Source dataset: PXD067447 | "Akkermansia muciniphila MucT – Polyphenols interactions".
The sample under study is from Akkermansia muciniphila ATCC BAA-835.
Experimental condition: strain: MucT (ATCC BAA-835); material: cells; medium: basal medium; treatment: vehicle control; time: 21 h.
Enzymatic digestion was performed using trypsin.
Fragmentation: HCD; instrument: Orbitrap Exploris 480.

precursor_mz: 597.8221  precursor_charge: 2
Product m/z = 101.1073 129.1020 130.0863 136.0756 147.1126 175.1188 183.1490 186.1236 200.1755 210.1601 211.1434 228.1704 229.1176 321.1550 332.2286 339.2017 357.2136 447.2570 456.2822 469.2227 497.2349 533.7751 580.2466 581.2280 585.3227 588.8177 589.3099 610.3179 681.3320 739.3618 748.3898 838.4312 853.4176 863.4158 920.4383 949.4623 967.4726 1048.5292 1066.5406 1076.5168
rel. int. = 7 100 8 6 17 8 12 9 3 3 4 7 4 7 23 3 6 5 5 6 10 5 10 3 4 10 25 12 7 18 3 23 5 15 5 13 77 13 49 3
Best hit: KVEVEYDGKK
Estimated confidence: 0.99
Also possible: none
Modified residues: none; Formula: C53H87N13O18; Theoretical neutral mass: 1193.6292 Da; Bond coverage: 9 of 9; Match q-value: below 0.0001; Protein match: DNA gyrase subunit B (gyrB, B2URM5); Residues: 267-276
Marked peaks: [(147.1126, "y1 +K"), (332.2286, "y3 +GK"), (447.2570, "y4 +D"), (610.3179, "y5 +Y"), (739.3618, "y6 +E"), (838.4312, "y7 +V"), (967.4726, "y8 +E"), (1066.5406, "y9 +V"), (533.7751, "y9++"), (228.1704, "b2 +KV"), (357.2136, "b3 +E"), (456.2822, "b4 +V"), (585.3227, "b5 +E"), (748.3898, "b6 +Y"), (863.4158, "b7 +D"), (920.4383, "b8 +G"), (1048.5292, "b9 +K"), (129.1020, "y1-H2O"), (130.0863, "y1-NH3"), (949.4623, "y8-H2O"), (210.1601, "b2-H2O"), (211.1434, "b2-NH3"), (339.2017, "b3-H2O"), (101.1073, "a1"), (200.1755, "a2"), (588.8177, "precursor-H2O++"), (589.3099, "precursor-NH3++"), (186.1236, "internal GK"), (229.1176, "internal VE"), (136.0756, "Y immonium")]